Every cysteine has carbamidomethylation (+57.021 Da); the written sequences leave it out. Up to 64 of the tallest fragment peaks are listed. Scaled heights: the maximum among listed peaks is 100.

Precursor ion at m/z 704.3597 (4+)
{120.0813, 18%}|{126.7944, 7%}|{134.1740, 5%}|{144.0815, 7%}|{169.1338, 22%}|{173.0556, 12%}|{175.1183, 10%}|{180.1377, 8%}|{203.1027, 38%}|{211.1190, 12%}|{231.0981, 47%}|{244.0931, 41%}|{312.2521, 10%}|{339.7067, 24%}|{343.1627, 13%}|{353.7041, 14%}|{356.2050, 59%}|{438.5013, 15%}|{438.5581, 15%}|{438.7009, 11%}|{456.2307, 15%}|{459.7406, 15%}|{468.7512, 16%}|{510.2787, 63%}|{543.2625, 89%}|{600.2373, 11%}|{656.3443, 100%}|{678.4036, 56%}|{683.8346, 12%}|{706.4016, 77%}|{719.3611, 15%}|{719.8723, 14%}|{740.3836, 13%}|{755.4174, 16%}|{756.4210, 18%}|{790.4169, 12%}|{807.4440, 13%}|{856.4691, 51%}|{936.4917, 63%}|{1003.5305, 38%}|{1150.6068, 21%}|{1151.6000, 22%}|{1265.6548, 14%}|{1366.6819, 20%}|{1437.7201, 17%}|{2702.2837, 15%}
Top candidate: ARQPGPVTEVDGAVATDFFTVLSSGHR
Est. probability: 0.99
Modified residues: none | Calculated monoisotopic mass: 2813.4097 Da | Backbone bonds with an ion: 15 of 26 | Protein: AP-5 complex subunit zeta-1 (AP5Z1, O43299) | Residues: 205-231 | Organism: Homo sapiens | Precursor neutral mass: 2813.410 Da | Order taken from the database: A1-Q3, P4-G5, P6-V7, V10-D11, G12-V14, T16-F18, S24-H26
Annotated peaks: imm F 120.0813 | int(DG) 173.0556 | y1 175.1183 | int(TE-CO) 203.1027 | b2-NH3 211.1190 | int(TE) 231.0981 | int(DGA) 244.0931 | int(VDGA) 343.1627 | b7 2+ 353.7041 | b3 356.2050 | y4 456.2307 | b9-H2O 2+ 459.7406 | b9 2+ 468.7512 | b5 510.2787 | y5 543.2625 | y6 656.3443 | a7 678.4036 | y12 2+ 683.8346 | b7 706.4016 | y13 2+ 719.3611 | y7 755.4174 | b8-NH3 790.4169 | b8 807.4440 | y8 856.4691 | b9 936.4917 | y9 1003.5305 | b11 1150.6068 | b11 isotope 1151.6000 | y12 1366.6819 | y13 1437.7201

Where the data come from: Sample species: Homo sapiens. Digest: trypsin. Peptides were fragmented with HCD.